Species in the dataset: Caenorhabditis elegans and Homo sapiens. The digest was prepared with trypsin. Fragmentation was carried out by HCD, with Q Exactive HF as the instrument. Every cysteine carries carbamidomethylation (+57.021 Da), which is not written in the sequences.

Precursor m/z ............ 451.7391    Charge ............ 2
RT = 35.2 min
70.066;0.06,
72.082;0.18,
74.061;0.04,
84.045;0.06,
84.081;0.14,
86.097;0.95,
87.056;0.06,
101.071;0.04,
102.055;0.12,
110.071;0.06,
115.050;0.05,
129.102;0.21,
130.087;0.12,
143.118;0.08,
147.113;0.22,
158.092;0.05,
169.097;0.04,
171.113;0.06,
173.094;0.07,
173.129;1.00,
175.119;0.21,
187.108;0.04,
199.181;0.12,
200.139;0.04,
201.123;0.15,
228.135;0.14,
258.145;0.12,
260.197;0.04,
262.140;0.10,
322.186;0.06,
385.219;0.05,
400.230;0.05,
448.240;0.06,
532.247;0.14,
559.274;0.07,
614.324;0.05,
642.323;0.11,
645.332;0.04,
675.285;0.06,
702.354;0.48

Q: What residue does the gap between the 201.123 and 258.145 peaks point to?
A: The gap comes to 57.022. The residue that fits is glycine (G), residue mass 57.021.

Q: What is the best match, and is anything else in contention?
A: SLGLNNER
Estimated confidence: 0.95

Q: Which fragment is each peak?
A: 84.045 immonium E-H2O; 86.097 immonium L/I; 87.056 immonium N; 102.055 immonium E; 143.118 internal LG-CO; 158.092 y(1)-NH3; 171.113 internal LG; 173.129 a(2); 175.119 y(1); 200.139 internal LN-CO; 201.123 b(2); 228.135 internal LN; 258.145 b(3); 532.247 y(4); 645.332 y(5); 702.354 y(6)